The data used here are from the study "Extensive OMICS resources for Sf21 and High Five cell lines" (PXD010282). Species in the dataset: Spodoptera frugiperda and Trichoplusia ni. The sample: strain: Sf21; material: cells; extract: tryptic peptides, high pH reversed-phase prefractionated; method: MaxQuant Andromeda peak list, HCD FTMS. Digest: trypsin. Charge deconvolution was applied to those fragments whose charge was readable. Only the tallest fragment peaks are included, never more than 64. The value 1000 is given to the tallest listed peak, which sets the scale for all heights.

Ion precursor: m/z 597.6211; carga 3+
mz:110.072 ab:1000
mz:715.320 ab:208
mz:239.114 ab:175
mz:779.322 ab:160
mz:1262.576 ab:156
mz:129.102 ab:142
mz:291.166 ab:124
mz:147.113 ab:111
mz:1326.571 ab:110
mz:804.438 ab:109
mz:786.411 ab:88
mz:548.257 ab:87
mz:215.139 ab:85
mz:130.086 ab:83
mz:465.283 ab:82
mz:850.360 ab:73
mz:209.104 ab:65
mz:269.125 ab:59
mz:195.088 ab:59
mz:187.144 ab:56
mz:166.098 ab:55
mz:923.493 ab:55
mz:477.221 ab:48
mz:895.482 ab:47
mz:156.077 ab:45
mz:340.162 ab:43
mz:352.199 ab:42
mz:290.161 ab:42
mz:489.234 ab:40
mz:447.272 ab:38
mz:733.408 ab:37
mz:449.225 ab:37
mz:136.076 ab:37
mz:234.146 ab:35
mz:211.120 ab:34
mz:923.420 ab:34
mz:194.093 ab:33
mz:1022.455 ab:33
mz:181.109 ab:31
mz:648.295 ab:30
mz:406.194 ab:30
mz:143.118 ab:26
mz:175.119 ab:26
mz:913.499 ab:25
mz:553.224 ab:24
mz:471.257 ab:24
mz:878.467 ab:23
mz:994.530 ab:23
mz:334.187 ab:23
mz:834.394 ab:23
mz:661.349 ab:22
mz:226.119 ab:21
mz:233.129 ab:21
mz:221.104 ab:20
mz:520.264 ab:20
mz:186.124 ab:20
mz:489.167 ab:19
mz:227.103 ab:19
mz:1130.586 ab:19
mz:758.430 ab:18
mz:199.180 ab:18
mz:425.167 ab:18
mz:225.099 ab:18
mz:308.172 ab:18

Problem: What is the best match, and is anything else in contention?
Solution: HTLLPGNAHAPEM(+15.99)DGSK, high

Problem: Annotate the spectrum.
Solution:
immonium H	110.07
y1-H2O	129.10
y1-NH3	130.09
y1	147.11
internal-AH-CO	181.11
internal-TL-CO	187.14
y4-NH3^2+	195.09
internal-AH	209.10
a2	211.12
internal-TL	215.14
b2-H2O	221.10
internal-PE	227.10
y2	234.15
b2	239.11
internal-PGN	269.13
y3	291.17
b3-H2O	334.19
internal-PGNA	340.16
b3	352.20
y4	406.19
b4-H2O	447.27
b4	465.28
b9^2+	471.26
internal-PGNAH	477.22
internal-PEM(+15.99)D	489.17
y5-CH4SO	489.23
internal-PGNAHA	548.26
y5	553.22
b7	733.41
y7	779.32
b8	804.44
y8	850.36
y9-CH4SO	923.42
b9-H2O	923.49
b10-H2O	994.53
y13-CH4SO	1262.58
y13	1326.57